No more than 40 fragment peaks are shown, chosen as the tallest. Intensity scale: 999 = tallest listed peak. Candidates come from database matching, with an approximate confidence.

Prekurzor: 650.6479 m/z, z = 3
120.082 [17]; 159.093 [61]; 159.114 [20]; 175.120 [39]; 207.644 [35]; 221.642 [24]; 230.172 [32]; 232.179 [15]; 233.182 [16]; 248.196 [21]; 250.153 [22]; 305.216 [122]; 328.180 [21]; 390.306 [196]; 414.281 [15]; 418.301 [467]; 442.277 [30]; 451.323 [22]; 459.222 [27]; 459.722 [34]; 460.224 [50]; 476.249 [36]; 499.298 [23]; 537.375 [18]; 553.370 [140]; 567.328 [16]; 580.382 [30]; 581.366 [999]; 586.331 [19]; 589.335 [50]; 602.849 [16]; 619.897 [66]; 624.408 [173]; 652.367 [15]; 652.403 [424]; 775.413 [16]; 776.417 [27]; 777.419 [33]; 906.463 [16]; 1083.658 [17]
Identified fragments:
- y(1), 175.12
- y(4), 476.25
- y(5), 589.34
- y(6), 775.41
- b(1), 442.28
- b(1)^2, 221.64
- b(2), 499.30
- b(2)^2, 250.15
- b(3), 586.33
- b(6)^2, 459.22
- b(4)-18^2, 328.18
- a(1), 414.28
- immonium W, 159.09
- cleaved tag, 305.22
Putative IDs:
#1 (tmtpro)-HGSSEDEEWLTAER, good, 90%
Intensity explained: 15%
Backbone bonds with an ion: 8 of 13
Species: Mus musculus
Stretches of unproven order: S4-D6, T11-E13

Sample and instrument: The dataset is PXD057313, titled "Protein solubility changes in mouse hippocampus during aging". Sample species: Mus musculus. Recorded for this sample: run type: fraction series; material: hippocampus; fraction: 11. Protease used: trypsin. The mass spectrometer used was Orbitrap Exploris 480, with HCD as the fragmentation method.